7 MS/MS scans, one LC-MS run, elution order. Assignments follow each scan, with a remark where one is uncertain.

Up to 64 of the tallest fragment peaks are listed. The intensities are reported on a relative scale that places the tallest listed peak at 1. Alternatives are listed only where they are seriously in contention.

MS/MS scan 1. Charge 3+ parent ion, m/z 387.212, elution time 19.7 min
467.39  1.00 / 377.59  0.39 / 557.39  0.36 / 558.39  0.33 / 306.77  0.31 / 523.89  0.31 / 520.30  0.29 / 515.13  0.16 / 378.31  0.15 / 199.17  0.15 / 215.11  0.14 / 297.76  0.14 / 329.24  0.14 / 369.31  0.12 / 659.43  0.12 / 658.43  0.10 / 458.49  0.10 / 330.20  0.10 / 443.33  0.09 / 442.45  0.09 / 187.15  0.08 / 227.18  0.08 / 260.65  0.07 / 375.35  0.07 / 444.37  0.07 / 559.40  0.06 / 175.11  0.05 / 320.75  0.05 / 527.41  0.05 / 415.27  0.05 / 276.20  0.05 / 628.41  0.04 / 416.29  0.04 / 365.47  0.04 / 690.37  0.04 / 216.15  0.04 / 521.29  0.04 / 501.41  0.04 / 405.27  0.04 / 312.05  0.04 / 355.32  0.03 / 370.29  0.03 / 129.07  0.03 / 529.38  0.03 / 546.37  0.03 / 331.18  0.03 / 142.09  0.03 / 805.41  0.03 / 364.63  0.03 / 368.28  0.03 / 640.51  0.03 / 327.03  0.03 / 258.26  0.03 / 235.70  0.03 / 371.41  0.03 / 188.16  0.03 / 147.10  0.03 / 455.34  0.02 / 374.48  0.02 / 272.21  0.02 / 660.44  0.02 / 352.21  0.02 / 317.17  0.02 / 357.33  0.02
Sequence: LIKN(deam)GIDEEK
Estimated confidence: 0.99
Other possibilities: n/a
Annotation: 467.39 is y_8 2+, 523.89 is y_9 2+, 520.30 is y_4, 378.31 is b_7 2+, 199.17 is a_2, 369.31 is b_7-H2O 2+, 458.49 is y_8-H2O 2+, 442.45 is a_4 or b_8 2+, 227.18 is b_2, 320.75 is b_6 2+, 527.41 is b_5, 276.20 is y_2, 690.37 is y_6, 521.29 is y_4 13C, 405.27 is y_3, 355.32 is b_3, 805.41 is y_7, 640.51 is b_6, 147.10 is y_1, 317.17 is y_5 2+

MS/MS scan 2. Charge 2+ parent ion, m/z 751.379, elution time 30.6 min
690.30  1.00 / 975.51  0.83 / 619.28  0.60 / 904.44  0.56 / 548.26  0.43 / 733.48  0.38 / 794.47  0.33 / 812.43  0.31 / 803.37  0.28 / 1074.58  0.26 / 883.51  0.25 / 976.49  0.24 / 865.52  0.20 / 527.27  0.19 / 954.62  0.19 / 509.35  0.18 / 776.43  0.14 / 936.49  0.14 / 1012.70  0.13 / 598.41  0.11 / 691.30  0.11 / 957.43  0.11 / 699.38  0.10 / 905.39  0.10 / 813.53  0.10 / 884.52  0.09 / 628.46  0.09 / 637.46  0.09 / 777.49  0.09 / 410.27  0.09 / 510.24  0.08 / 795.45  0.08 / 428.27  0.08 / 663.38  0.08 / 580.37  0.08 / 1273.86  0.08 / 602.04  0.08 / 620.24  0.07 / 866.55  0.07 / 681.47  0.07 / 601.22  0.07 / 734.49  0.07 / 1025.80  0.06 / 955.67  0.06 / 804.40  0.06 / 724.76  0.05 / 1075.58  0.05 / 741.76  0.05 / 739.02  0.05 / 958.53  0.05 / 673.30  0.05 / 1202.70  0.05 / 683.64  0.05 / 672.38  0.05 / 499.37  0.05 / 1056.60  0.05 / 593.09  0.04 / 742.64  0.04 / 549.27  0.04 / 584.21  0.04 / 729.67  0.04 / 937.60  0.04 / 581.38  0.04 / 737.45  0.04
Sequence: EVAQVATIAAN(deam)GDNK
Estimated confidence: 0.65
Other possibilities: EVAQVATIAANGDN(deam)K (0.30)
Too few site-determining ions to place the modification firmly.
Annotation (best match): 690.30 is y_7, 975.51 is y_10, 619.28 is y_6, 904.44 is y_9, 548.26 is y_5, 794.47 is b_8-H2O, 812.43 is b_8, 803.37 is y_8, 1074.58 is y_11, 883.51 is b_9, 976.49 is y_10 13C, 865.52 is b_9-H2O, 527.27 is b_5, 954.62 is b_10, 509.35 is b_5-H2O, 936.49 is b_10-H2O, 598.41 is b_6, 691.30 is y_7 13C, 957.43 is y_10-H2O, 699.38 is b_7, 905.39 is y_9 13C, 813.53 is b_8 13C, 884.52 is b_9 13C, 628.46 is y_13-H2O 2+, 637.46 is y_13 2+, 410.27 is b_4-H2O, 428.27 is b_4, 580.37 is b_6-H2O, 620.24 is y_6 13C, 681.47 is b_7-H2O, 601.22 is y_6-H2O, 955.67 is b_10 13C, 804.40 is y_8 13C, 1075.58 is y_11 13C, 673.30 is y_7-NH3, 1202.70 is y_12, 672.38 is y_7-H2O, 499.37 is a_5, 1056.60 is y_11-H2O, 549.27 is y_5 13C

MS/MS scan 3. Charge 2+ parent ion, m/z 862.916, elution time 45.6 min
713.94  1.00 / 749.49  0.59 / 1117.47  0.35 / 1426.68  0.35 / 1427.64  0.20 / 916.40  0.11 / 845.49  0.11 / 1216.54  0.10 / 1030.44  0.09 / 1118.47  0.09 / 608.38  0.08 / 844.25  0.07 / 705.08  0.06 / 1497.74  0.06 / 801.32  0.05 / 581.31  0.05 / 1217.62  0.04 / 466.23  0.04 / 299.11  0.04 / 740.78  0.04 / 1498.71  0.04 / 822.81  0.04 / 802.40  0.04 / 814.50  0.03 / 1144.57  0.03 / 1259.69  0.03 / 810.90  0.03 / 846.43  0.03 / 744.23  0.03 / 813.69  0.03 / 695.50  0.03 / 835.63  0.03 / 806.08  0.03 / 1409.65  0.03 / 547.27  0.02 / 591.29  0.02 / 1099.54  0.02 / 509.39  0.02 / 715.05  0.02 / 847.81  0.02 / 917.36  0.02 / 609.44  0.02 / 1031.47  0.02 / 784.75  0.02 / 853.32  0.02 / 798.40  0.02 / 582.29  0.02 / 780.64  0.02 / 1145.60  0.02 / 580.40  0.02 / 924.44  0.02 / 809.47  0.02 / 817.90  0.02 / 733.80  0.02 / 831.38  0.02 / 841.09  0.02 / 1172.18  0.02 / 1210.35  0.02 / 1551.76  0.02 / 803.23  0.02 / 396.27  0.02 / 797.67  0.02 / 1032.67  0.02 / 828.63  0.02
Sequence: NIAPLVSNN(deam)GYDYQR
Estimated confidence: 0.98
Other possibilities: n/a
Annotation: 713.94 is y_12 2+, 749.49 is y_13 2+, 1117.47 is y_9, 1426.68 is y_12, 1427.64 is y_12 13C, 916.40 is y_7, 1216.54 is y_10, 1030.44 is y_8, 1118.47 is y_9 13C, 608.38 is b_6, 1497.74 is y_13, 801.32 is y_6, 581.31 is y_4, 1217.62 is y_10 13C, 466.23 is y_3, 299.11 is b_3, 1498.71 is y_13 13C, 1144.57 is b_11, 1259.69 is b_12, 744.23 is y_5, 695.50 is b_7, 806.08 is y_14 2+, 1409.65 is y_12-NH3, 591.29 is b_6-NH3, 1099.54 is y_9-H2O, 509.39 is b_5, 917.36 is y_7 13C, 609.44 is b_6 13C, 1031.47 is y_8 13C, 582.29 is y_4 13C, 1145.60 is b_11 13C, 809.47 is b_8, 396.27 is b_4

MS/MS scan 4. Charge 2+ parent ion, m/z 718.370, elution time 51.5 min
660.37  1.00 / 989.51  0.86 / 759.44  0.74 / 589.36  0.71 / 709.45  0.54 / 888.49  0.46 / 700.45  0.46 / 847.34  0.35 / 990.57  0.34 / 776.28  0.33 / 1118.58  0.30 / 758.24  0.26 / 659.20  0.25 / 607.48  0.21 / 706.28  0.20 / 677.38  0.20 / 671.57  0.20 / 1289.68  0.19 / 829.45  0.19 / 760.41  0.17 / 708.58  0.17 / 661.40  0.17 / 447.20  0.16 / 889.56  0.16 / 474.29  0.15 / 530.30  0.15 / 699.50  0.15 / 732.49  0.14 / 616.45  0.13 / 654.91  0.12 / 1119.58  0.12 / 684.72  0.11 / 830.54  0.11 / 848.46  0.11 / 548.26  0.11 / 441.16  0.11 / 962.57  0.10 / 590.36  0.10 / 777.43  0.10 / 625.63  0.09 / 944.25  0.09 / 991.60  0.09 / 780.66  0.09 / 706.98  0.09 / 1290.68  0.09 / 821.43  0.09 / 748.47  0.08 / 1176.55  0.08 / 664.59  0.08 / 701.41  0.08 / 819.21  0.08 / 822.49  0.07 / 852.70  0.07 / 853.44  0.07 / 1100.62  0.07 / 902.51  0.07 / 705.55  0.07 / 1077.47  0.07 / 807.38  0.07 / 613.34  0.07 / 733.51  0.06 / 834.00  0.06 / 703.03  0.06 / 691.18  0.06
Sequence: FGLETEVAN(deam)DVIK
Estimated confidence: 0.99
Other possibilities: n/a
Annotation: 660.37 is y_6, 989.51 is y_9, 759.44 is y_7, 589.36 is y_5, 709.45 is precursor-H2O 2+, 888.49 is y_8, 847.34 is b_8, 990.57 is y_9 13C, 776.28 is b_7, 1118.58 is y_10, 677.38 is b_6, 1289.68 is b_12, 829.45 is b_8-H2O, 760.41 is y_7 13C, 661.40 is y_6 13C, 447.20 is b_4, 889.56 is y_8 13C, 474.29 is y_4, 530.30 is b_5-H2O, 616.45 is y_11 2+, 1119.58 is y_10 13C, 830.54 is b_8-H2O 13C, 848.46 is b_8 13C, 548.26 is b_5, 962.57 is b_9, 590.36 is y_5 13C, 777.43 is b_7 13C, 1290.68 is b_12 13C, 1176.55 is b_11, 1100.62 is y_10-H2O, 1077.47 is b_10

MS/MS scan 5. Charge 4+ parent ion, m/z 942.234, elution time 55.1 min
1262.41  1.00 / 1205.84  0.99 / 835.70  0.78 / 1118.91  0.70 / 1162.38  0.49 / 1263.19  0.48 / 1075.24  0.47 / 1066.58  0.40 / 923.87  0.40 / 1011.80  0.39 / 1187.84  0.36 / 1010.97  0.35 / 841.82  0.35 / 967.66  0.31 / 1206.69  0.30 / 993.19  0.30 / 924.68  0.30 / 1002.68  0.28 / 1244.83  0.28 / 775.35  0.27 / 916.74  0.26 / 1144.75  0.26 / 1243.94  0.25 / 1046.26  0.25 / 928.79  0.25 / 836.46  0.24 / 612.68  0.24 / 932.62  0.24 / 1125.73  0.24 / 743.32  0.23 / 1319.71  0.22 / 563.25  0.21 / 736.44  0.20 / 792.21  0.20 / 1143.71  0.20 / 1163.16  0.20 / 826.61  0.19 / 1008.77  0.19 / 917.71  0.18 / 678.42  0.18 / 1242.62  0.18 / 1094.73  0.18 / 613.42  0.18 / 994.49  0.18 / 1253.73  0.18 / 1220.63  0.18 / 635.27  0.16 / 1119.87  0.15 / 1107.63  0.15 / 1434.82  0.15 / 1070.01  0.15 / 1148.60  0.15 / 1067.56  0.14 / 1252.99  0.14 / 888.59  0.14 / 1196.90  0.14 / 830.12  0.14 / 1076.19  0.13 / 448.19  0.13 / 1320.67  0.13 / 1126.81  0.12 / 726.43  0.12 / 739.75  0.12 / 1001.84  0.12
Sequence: ITTNEAIGQNTVISSSQSTSETTLEAERVETGVALK picked at isotope +1
Estimated confidence: 0.90
Other possibilities: n/a
Annotation: 1262.41 is y_24 2+, 1205.84 is y_23 2+, 1118.91 is y_21 2+, 1162.38 is y_22 2+, 1075.24 is y_20 2+ or b_21 2+, 1010.97 is y_19 2+ or b_20 2+, 841.82 is y_24 3+, 967.66 is y_18 2+, 775.35 is y_22 3+, 916.74 is b_18 2+, 1125.73 is b_22 2+, 743.32 is b_7, 1143.71 is b_11, 1242.62 is b_12, 726.43 is b_7-NH3

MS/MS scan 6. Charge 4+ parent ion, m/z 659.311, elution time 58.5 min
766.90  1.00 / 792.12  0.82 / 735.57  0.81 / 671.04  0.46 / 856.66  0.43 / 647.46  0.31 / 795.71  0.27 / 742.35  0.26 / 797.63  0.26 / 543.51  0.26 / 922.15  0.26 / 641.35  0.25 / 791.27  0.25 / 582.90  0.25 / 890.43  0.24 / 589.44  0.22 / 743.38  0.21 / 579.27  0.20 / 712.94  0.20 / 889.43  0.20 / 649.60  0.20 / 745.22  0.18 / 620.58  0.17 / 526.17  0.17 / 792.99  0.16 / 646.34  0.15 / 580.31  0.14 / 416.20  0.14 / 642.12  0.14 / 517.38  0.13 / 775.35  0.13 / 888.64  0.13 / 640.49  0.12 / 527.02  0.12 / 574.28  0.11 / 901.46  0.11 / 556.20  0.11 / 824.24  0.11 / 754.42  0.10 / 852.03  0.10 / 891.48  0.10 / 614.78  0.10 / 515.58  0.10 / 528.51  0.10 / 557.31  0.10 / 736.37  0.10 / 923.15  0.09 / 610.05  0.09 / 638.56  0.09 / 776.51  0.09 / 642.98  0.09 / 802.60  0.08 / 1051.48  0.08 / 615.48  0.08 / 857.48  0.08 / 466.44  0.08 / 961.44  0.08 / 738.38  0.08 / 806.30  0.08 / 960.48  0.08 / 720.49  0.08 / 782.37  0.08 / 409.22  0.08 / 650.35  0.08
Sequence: TREFEQMEIEYFVRPEESDAK picked at isotope +1
Estimated confidence: 0.99
Other possibilities: n/a
Annotation: 792.12 is y_13 2+, 735.57 is y_12 2+, 671.04 is y_11 2+, 856.66 is y_14 2+, 647.46 is b_10 2+, 922.15 is y_15 2+, 791.27 is b_6, 582.90 is b_9 2+, 589.44 is y_10 2+, 775.35 is y_7, 852.03 is b_13 2+, 802.60 is b_12 2+, 1051.48 is b_8, 806.30 is b_19 3+

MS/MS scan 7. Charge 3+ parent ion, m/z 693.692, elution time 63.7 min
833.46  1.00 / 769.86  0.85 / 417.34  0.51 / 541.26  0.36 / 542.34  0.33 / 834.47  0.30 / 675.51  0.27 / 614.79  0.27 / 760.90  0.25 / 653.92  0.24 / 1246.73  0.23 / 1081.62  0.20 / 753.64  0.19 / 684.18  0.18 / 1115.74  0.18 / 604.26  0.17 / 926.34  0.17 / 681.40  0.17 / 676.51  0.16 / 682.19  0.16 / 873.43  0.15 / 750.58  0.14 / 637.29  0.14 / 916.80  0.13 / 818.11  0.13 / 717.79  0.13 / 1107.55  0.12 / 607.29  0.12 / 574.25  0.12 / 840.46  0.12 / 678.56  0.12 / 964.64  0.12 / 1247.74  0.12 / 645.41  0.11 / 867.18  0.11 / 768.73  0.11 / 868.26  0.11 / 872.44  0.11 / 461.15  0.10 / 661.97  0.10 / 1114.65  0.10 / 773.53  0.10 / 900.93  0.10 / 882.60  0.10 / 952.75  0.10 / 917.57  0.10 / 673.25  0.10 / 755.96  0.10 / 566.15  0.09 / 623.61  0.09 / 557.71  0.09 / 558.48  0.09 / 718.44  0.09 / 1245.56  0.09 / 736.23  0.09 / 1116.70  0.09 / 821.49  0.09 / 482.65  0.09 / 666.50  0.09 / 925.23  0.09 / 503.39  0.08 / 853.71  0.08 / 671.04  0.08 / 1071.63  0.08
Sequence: FIELAAQVN(deam)GAMPEYVVAR
Estimated confidence: 0.95
Other possibilities: n/a
Annotation: 833.46 is y_7, 417.34 is y_7 2+, 834.47 is y_7 13C, 653.92 is y_12 2+, 1246.73 is b_12, 753.64 is y_14 2+, 1115.74 is b_11, 607.29 is y_5, 964.64 is y_8, 1247.74 is b_12 13C, 645.41 is b_6, 872.44 is b_8, 773.53 is b_7, 1116.70 is b_11 13C, 503.39 is b_4

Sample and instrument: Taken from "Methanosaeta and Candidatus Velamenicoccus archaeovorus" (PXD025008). Sample conditions: run type: fraction series; organism: Methanosaeta and Candidatus Velamenicoccus archaeovorus (enrichment culture); material: cells; medium: methanogenic medium with limonene as carbon source; extract: 10 000 S pellet (10kS cells); fraction: gel slice 02. Proteins were subjected to digestion with trypsin. Data were collected with CID fragmentation on LTQ Orbitrap Velos. The fragment scans are low resolution (about ±0.5 m/z).